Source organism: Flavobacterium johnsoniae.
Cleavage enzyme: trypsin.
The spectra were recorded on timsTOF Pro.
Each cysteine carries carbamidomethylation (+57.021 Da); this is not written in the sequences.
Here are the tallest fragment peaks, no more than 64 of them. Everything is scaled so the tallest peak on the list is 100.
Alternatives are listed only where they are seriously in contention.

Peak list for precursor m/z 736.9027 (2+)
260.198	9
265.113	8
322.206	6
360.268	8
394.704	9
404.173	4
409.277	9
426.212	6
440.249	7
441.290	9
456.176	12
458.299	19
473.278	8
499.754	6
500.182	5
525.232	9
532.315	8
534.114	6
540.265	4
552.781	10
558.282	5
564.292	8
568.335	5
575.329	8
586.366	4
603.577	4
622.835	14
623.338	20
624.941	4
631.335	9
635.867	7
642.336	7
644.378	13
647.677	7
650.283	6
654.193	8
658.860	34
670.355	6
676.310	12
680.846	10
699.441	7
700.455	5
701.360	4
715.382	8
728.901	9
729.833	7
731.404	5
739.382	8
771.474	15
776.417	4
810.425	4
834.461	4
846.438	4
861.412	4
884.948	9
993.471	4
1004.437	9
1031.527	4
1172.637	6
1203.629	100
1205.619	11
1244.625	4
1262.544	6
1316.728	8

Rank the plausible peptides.
- GVLPDYELQPTIK [secure, 99%]

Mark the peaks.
{"y_2": 260.198, "y_4": 458.299, "y_6": 699.441, "y_10": 1203.629, "y_11^2": 658.860, "internal LQPT": 440.249}

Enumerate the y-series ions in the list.
y2, y4, y6, y10 and y11.

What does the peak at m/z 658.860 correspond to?
m/z 658.860 is due to y_11^2, that is, the last 11 residues (LPDYELQPTIK), charge 2+.